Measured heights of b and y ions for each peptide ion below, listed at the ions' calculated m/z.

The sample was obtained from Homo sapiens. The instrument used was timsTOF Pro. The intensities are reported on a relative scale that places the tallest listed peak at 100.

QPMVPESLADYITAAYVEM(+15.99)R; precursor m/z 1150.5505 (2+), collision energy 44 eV
1418.662 (I=11) y_12
1231.566 (I=92) b_11
956.451 (I=54) y_8
882.439 (I=81) b_8
855.403 (I=59) y_7
713.329 (I=79) y_5
456.228 (I=56) b_4
451.197 (I=100) y_3

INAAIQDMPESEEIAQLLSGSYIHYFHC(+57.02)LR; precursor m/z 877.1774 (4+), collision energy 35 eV
1612.752 (I=21) b_15
982.994 (I=36) y_16++
954.471 (I=31) b_9
947.475 (I=13) y_15++
895.424 (I=72) y_6
883.446 (I=37) y_14++
857.419 (I=76) b_8
826.904 (I=48) y_13++
770.362 (I=30) y_12++
726.846 (I=64) y_11++
726.378 (I=91) b_7
585.293 (I=33) y_4
483.293 (I=85) b_5
370.208 (I=100) b_4

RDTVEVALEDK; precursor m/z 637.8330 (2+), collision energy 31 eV
1128.553 (I=23) b_10
1013.526 (I=55) b_9
1003.531 (I=26) y_9
902.483 (I=23) y_8
884.484 (I=45) b_8
803.415 (I=31) y_7
771.400 (I=21) b_7
700.362 (I=64) b_6
674.372 (I=27) y_6
601.294 (I=100) b_5
575.304 (I=40) y_5
504.266 (I=60) y_4
472.251 (I=25) b_4
391.182 (I=51) y_3
373.183 (I=14) b_3
272.135 (I=31) b_2
262.140 (I=35) y_2

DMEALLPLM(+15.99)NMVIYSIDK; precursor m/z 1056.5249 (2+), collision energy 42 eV
738.403 (I=70) y_6
673.323 (I=33) b_6
625.319 (I=42) y_5
560.238 (I=100) b_5
447.154 (I=82) b_4
376.117 (I=51) b_3

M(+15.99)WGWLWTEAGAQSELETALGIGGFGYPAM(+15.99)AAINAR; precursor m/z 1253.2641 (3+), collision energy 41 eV
1411.679 (I=32) y_14
1227.110 (I=100) y_24++
930.483 (I=41) y_9
762.393 (I=73) y_7
690.307 (I=9) b_5

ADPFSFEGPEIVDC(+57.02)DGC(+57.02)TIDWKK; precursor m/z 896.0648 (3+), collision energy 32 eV
1289.605 (I=6) b_12
1282.555 (I=58) y_10
1250.562 (I=43) y_21++
1128.501 (I=18) y_19++
1084.985 (I=39) y_18++
1077.452 (I=24) b_10
1011.451 (I=86) y_17++
1007.498 (I=61) y_8
948.410 (I=7) b_9
946.930 (I=73) y_16++
918.419 (I=54) y_15++
851.357 (I=34) b_8
805.371 (I=18) y_13++
790.446 (I=8) y_6
748.829 (I=32) y_12++
665.293 (I=66) b_6
518.225 (I=42) b_5
504.253 (I=52) y_8++
431.193 (I=41) b_4
284.124 (I=100) b_3

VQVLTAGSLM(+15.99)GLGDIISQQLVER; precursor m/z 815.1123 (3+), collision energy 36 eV
1358.698 (I=33) b_14
972.547 (I=67) y_8
859.463 (I=100) y_7
772.431 (I=79) y_6
644.373 (I=80) y_5
541.334 (I=70) b_5
327.203 (I=69) b_3

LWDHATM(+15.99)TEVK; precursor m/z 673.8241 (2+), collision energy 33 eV
1200.535 (I=31) b_10
1101.467 (I=24) b_9
1047.478 (I=60) y_9
972.424 (I=61) b_8
932.451 (I=64) y_8
871.377 (I=15) b_7
795.392 (I=59) y_7
724.355 (I=35) y_6
724.341 (I=35) b_6
623.307 (I=73) y_5
623.294 (I=40) b_5
552.257 (I=79) b_4
476.271 (I=37) y_4
415.198 (I=60) b_3
375.224 (I=37) y_3
300.171 (I=100) b_2
246.181 (I=36) y_2